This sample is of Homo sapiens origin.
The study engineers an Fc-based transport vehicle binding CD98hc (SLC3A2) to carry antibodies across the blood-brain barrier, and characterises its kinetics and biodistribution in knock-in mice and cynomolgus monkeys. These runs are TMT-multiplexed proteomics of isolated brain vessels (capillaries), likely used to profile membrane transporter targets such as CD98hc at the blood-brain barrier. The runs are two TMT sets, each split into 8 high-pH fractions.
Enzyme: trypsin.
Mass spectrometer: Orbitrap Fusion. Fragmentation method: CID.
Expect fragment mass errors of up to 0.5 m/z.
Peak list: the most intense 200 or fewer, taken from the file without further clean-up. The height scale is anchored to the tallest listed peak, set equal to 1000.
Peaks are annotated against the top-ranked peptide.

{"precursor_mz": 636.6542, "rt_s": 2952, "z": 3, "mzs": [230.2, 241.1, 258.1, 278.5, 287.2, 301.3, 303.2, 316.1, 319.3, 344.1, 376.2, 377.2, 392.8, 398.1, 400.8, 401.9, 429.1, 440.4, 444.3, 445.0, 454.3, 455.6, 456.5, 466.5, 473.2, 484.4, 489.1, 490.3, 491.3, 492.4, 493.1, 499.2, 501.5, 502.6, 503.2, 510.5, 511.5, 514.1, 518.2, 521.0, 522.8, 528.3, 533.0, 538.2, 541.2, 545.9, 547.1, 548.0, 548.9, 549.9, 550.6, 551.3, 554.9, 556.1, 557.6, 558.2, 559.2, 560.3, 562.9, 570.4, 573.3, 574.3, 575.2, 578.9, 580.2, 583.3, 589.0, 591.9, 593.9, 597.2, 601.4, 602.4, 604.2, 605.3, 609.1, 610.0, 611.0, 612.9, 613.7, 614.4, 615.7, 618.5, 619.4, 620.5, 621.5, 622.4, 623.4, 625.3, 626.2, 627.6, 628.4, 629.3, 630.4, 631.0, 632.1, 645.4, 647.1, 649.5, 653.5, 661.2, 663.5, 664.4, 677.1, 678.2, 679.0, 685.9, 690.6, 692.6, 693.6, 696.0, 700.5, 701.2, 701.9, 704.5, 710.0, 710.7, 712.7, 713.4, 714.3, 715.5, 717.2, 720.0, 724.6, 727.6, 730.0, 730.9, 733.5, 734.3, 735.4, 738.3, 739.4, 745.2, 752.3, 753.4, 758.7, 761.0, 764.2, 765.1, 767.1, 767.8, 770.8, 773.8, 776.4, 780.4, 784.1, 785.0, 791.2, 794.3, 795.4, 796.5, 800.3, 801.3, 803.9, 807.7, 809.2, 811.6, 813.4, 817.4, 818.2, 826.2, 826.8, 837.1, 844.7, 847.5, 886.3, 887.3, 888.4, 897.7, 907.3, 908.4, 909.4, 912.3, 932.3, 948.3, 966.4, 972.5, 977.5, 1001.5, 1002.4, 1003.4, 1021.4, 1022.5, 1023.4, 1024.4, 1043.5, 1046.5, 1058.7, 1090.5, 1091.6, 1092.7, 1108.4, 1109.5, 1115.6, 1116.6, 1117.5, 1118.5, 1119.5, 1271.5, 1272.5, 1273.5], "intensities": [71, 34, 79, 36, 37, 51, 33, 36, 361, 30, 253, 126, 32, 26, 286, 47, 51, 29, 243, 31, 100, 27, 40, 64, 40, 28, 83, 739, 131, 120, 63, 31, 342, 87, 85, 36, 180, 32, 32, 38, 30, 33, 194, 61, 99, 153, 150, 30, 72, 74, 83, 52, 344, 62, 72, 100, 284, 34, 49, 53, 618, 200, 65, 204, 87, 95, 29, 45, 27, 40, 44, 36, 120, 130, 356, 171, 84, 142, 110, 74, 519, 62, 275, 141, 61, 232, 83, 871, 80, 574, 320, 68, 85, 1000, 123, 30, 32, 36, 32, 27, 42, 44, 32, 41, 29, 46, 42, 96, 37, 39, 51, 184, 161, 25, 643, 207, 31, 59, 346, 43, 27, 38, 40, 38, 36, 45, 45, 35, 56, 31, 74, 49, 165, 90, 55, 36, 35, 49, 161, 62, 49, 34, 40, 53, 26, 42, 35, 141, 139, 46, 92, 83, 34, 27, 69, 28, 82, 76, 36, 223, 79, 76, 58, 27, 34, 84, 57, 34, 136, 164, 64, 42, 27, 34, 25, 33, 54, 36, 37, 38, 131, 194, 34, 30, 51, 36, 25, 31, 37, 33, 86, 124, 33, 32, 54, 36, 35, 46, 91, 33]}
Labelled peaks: 258.1 b2 | 319.3 y3(2+) | 376.2 y1 | 400.8 y4(2+) | 444.3 y5(2+) | 454.3 b7(2+) | 490.3 y2 | 491.3 y2 iso1 | 501.5 y6(2+) | 511.5 b8(2+) | 545.9 b9-H2O(2+) | 554.9 b9(2+) | 558.2 y7(2+) | 710.0 b11(2+) | 767.1 b12(2+) | 794.3 b6 | 800.3 y4 | 826.2 y11(2+) | 887.3 y5 | 888.4 y5 iso1 | 907.3 b7 | 1021.4 b8 | 1108.4 b9 | 1271.5 b10
Candidate sequences: {"TRPEFYLNSYM(ox)NK(tmt)": "firm, 99%"}
Elemental formula: C83[13C]4H131N20[15N]O25S
Calculated monoisotopic mass: 1906.9450 Da
Precursor error: -2.2 ppm
Intensity explained: 25%
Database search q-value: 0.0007
Observed mass: 1906.941 Da